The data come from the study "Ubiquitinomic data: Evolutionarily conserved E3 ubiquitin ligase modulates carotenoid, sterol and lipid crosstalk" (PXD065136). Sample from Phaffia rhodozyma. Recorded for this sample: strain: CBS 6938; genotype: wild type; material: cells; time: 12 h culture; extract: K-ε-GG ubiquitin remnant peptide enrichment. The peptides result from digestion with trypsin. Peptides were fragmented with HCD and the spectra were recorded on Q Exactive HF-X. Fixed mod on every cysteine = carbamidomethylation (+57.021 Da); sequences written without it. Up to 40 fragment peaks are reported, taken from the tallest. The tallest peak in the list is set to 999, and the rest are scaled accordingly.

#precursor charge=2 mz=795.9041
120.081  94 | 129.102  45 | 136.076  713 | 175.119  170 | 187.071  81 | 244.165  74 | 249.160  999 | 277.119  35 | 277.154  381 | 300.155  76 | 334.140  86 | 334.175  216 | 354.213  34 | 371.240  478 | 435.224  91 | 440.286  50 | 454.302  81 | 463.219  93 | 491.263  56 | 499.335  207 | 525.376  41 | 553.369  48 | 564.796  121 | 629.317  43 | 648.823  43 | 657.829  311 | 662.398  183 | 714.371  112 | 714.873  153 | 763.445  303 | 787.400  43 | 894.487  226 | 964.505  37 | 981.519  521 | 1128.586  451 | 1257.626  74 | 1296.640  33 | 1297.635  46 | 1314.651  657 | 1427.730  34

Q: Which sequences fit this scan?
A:
  YLGEFSMTYKPVR | 0.99

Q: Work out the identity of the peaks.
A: y1 = 175.119, y3 = 371.240, y4 = 499.335, y5 = 662.398, y6 = 763.445, y7 = 894.487, y8 = 981.519, y8^2 = 491.263, y9 = 1128.586, y9^2 = 564.796, y10 = 1257.626, y10^2 = 629.317, y11 = 1314.651, y11^2 = 657.829, y12 = 1427.730, y12^2 = 714.371, b2 = 277.154, b3 = 334.175, b4 = 463.219, y3-17 = 354.213, y11-18 = 1296.640, y11-18^2 = 648.823, a2 = 249.160, a4 = 435.224, internal-GE = 187.071, internal-EF = 277.119, internal-LGE = 300.155, internal-GEF = 334.140, F immonium = 120.081, Y immonium = 136.076, y12^2+i = 714.873, y11-18+i = 1297.635

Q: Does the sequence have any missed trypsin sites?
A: Zero missed sites.

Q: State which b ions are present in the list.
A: b2, b3 and b4.